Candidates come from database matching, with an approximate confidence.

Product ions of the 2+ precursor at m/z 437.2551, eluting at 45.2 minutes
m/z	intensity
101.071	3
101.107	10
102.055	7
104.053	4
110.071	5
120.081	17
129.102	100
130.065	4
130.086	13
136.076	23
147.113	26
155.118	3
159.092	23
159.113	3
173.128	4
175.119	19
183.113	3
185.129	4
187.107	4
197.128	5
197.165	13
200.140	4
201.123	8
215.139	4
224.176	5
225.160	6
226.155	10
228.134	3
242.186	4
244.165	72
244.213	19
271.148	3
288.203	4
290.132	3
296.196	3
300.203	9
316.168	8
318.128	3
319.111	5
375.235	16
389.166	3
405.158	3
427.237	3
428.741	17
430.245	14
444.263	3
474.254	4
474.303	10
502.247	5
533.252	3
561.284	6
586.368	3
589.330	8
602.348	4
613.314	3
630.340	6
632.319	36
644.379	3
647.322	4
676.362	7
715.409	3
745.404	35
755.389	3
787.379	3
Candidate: KLAMWPK (0.99)
Modified residues: none
Molecular formula: C42H68N10O8S
Error: +1.6 ppm
Explained intensity: 64%
Bond coverage: 6 of 6
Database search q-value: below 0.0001
Neutral mass: 872.496 Da
Residues whose order the peaks leave open: none
What each peak is: 101.107 [a1] | 104.053 [imm M] | 129.102 [y1-H2O] | 130.086 [y1-NH3] | 147.113 [y1] | 159.092 [imm W] | 185.129 [int(LA)] | 224.176 [b2-H2O] | 225.160 [b2-NH3] | 226.155 [y2-H2O] | 242.186 [b2] | 244.165 [y2] | 290.132 [int(MW-CO)] | 296.196 [b3-NH3] | 316.168 [int(LAM)] | 318.128 [int(MW)] | 389.166 [int(AMW)] | 427.237 [b4-NH3] | 428.741 [precursor-NH3 2+] | 430.245 [y3] | 444.263 [b4] | 502.247 [int(LAMW)] | 561.284 [y4] | 602.348 [a5] | 613.314 [b5-NH3] | 630.340 [b5] | 632.319 [y5] | 745.404 [y6]

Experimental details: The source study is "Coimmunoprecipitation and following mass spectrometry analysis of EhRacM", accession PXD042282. This sample is of Entamoeba histolytica HM-1:IMSS origin. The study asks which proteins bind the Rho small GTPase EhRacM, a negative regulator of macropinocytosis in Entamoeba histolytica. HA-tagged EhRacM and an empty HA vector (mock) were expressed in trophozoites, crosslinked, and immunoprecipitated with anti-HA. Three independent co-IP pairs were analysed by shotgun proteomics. Sample details: strain: HM-1:IMSS; material: trophozoites; genotype: empty vector (pEhEx-HA mock); treatment: DSP crosslinking; medium: BIS medium; extract: anti-HA co-immunoprecipitation eluate. Protease: trypsin. Recorded on Orbitrap Fusion Lumos.